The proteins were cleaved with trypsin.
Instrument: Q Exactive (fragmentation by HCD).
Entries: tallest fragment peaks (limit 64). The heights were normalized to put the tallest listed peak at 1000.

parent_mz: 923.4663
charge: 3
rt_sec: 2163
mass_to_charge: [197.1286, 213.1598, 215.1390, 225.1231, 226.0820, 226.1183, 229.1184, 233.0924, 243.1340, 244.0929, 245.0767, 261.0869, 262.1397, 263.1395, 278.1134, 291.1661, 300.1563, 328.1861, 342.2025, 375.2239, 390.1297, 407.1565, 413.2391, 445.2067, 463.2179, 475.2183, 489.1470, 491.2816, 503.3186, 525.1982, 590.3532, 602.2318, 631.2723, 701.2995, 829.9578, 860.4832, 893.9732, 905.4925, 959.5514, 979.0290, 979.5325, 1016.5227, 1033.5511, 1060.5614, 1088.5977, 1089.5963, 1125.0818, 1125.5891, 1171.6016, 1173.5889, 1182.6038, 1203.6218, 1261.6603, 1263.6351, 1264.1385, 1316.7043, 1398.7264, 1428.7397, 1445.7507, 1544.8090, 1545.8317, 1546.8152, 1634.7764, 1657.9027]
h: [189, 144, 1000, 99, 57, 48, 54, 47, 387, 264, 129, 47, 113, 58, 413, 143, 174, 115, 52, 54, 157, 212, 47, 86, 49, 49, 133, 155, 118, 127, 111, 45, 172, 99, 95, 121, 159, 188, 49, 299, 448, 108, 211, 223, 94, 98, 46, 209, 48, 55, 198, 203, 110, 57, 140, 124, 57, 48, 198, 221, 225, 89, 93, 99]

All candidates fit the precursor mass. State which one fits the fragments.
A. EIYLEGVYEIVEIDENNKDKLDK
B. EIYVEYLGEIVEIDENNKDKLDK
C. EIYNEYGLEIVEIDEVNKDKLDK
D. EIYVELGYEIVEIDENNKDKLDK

Answer C: EIYNEYGLEIVEIDEVNKDKLDK. Ion matches (b and y): 6 for A, 6 for B, 17 for C and 6 for D.

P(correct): 0.99
Interpreted peaks:
213.1598	int(IV)
215.1390	a(2)
225.1231	b(2)-18
226.0820	int(NE-18)
229.1184	int(VE)
243.1340	b(2)
244.0929	int(NE)
245.0767	int(DE)
262.1397	y(2)
278.1134	int(YN)
300.1563	int(GLE)
342.2025	int(EIV)
375.2239	y(3)
407.1565	int(YNE)
413.2391	int(GLEI)
463.2179	int(EYGL)
503.3186	y(4)
631.2723	b(5)-18
860.4832	y(7)
893.9732	y(15)^2+
959.5514	y(8)
979.0290	y(17)^2+
979.5325	y(17)^2+ isotope
1060.5614	y(18)^2+
1088.5977	y(9)
1089.5963	y(9) isotope
1125.0818	y(19)^2+
1173.5889	y(20)-17^2+
1203.6218	y(10)
1263.6351	y(21)^2+
1264.1385	y(21)^2+ isotope
1316.7043	y(11)
1445.7507	y(12)
1544.8090	y(13)
1657.9027	y(14)